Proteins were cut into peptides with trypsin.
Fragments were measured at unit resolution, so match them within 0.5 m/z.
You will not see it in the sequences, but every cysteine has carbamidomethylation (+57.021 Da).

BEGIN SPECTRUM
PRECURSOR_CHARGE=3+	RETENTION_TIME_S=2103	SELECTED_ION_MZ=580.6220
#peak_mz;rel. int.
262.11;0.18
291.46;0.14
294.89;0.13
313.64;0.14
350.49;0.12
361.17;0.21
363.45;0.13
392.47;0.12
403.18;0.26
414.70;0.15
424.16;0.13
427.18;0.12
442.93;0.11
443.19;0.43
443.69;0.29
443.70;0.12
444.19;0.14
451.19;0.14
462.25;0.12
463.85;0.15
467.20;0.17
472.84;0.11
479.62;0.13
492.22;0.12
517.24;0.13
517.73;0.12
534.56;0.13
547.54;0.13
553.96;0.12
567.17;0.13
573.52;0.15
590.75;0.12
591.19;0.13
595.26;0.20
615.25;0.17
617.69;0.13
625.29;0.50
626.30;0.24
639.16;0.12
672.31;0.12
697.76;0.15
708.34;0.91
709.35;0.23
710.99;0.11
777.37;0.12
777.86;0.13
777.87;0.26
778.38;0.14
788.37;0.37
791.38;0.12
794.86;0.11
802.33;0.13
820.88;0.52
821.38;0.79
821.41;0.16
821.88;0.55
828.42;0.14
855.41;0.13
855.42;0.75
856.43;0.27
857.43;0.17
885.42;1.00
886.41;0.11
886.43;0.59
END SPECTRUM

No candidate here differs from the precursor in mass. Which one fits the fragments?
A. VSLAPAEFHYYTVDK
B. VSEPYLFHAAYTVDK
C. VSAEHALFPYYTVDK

Option C.

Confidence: confident, 99%
Peak labels: y2+ 262.11; y3+ 361.17; y7++ 443.19; y4+ 462.25; y9++ 573.52; b6+ 595.26; y5+ 625.29; y5+ iso1 626.30; b7+ 708.34; b7+ iso1 709.35; y13++ 777.37; y6+ 788.37; y14++ 821.38; b8+ 855.42; b8+ iso1 856.43; y7+ 885.42; y7+ iso1 886.41